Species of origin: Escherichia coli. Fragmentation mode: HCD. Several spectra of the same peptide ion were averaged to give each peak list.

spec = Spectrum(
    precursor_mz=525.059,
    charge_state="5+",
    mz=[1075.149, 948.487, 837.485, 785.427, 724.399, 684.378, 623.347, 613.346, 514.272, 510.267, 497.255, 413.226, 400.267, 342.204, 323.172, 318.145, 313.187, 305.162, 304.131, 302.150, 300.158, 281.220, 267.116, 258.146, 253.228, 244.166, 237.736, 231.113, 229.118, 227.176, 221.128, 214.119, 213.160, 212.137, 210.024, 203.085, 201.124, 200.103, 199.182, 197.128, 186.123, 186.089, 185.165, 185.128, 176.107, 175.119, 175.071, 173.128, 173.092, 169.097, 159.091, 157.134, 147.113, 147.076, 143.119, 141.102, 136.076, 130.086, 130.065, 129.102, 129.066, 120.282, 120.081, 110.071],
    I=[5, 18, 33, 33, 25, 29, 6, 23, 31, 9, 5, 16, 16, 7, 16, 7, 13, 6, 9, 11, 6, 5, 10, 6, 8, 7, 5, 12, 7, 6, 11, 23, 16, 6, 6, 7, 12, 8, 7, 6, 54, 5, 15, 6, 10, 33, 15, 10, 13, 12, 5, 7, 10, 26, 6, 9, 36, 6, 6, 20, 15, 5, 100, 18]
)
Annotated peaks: 110.071 imm(H), 120.081 imm(F), 136.076 imm(Y), 175.119 y1, 413.226 y3, 497.255 y4-NH3, 514.272 y4, 613.346 y5, 684.378 y6, 785.427 y7, 948.487 y8
ID: GDDQVKVYKSSFTAM[+15.9949]YTAVTTHR (very likely, 90%)
Molecular formula: C114H177N31O38S | Cleavages seen: 7 of 22 | Species: Escherichia coli | Residues whose order the peaks leave open: G1-M15, T21-H22